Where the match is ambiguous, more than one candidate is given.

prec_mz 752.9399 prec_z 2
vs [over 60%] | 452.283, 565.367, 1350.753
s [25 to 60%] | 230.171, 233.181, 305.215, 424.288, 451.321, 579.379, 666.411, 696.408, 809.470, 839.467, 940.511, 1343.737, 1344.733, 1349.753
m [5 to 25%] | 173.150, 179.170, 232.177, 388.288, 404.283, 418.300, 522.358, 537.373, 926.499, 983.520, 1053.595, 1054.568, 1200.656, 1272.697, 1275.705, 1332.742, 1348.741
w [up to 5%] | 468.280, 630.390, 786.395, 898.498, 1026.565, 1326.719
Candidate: [+304.2071]-FIME[+14.0157]SGAK[+304.2071]
Match confidence: 90%
Modifications: a TMTpro tag on the N-terminus, methylation on E4 and a TMTpro tag on K8
Formula: C56[13C]14H115N11[15N]4O18S
Matched intensity: 59%
Bonds covered: 7 of 7
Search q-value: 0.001
Residues the ladder does not order: none
Assignments: 452.283 -> b1; 565.367 -> b2; 451.321 -> y1; 305.215 -> tag ion; 696.408 -> b3; 666.411 -> y4; 940.511 -> y6; 424.288 -> a1; 579.379 -> y3; 839.467 -> b4; 809.470 -> y5; 926.499 -> b5; 1053.595 -> y7; 537.373 -> a2; 522.358 -> y2; 983.520 -> b6; 898.498 -> a5

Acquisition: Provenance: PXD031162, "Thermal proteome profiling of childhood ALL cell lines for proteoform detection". The biological material was derived from Homo sapiens. The peptides come from proteins digested with trypsin. Fragmentation was carried out by HCD, with Q Exactive HF as the instrument.